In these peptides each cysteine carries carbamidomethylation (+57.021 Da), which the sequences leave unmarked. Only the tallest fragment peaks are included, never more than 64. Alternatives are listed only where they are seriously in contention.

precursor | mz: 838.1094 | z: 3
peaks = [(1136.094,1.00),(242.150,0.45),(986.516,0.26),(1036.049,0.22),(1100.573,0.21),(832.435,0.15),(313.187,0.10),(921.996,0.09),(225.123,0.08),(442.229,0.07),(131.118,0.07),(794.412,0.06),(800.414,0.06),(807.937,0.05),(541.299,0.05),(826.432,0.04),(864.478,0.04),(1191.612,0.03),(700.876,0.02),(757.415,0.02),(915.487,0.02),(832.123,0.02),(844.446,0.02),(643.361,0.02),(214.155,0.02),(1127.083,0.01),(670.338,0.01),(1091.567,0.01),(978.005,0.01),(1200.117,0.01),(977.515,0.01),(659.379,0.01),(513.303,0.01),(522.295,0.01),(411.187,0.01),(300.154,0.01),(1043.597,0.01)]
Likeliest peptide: LQAEVEDLTIDLEKANAAAAALDK
Estimated probability: 0.99
Close rivals: -
Molecular formula: C108H182N28O40; Precursor mass error: -0.2 ppm; Explained intensity: 95%; Cleavages seen: 15 of 23; Precursor neutral mass: 2511.306 Da; Order taken from the database: L12-E13, N16-A17, A18-K24
Peak assignments: 1136.09 [y22^2] | 242.15 [b2] | 986.52 [y19^2] | 1036.05 [y20^2] | 1100.57 [y21^2] | 832.44 [p-NH3^3] | 313.19 [b3] | 922.00 [y18^2] | 225.12 [b2-NH3] | 442.23 [b4] | 800.41 [y23^3] | 807.94 [y16^2] | 541.30 [b5] | 826.43 [y9-H2O] | 864.48 [y17^2] | 1191.61 [y23-NH3^2] | 700.88 [y14^2] | 757.42 [y15^2] | 915.49 [y10] | 844.45 [y9] | 643.36 [y13^2] | 214.16 [a2] | 1127.08 [y22-H2O^2] | 670.34 [b6] | 1091.57 [y21-H2O^2] | 978.01 [y19-NH3^2] | 1200.12 [y23^2] | 977.52 [y19-H2O^2] | 659.38 [y7] | 513.30 [a5] | 522.30 [y11^2] | 300.15 [int. AEV] | 1043.60 [y11]

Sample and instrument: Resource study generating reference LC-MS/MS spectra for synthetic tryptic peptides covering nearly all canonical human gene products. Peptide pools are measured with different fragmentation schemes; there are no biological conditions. The sample: run type: standard. The peptide ions were fragmented by HCD. The sample consists of synthetic peptides.